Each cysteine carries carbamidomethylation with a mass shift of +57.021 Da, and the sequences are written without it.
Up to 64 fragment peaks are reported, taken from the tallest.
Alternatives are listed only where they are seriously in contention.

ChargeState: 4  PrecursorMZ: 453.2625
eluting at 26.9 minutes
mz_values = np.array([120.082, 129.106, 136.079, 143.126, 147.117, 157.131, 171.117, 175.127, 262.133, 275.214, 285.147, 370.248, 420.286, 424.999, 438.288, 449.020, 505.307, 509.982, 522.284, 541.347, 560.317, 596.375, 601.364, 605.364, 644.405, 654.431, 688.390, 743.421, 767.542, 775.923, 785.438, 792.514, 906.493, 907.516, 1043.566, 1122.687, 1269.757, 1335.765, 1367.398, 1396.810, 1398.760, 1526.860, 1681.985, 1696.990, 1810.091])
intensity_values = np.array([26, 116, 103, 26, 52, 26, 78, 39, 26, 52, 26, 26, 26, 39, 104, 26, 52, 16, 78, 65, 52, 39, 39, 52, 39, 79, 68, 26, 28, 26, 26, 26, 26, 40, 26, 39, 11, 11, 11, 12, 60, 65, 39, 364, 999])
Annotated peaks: y1 +K 147.117, y2 +K 275.214, y7 906.493, y8 2+ +H 522.284, y11 +EII 1398.760, y12 +K 1526.860, y14 4+ +GL 424.999, b2 +IG 171.117, b5 +LKE 541.347, b6 +I 654.431, b10 1122.687, b11 2+ +S 605.364, y1-H2O 129.106, immonium F 120.082, immonium Y 136.079
Candidate sequences:
#1 IGLKEIIHFASYYKK	probable, 90%
Modifications: none
Calculated monoisotopic mass: 1809.0189 Da
Mass error: +1.1 ppm
Explained intensity: 29%
Bonds covered: 12 of 14
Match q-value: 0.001

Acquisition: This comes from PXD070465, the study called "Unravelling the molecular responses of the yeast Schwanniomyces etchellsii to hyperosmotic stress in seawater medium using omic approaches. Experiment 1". Conditions of this sample: organism: Schwanniomyces etchellsii; strain: CECT 11406; material: yeast cells. Digestion enzyme: trypsin. Spectrometer: TripleTOF 6600+.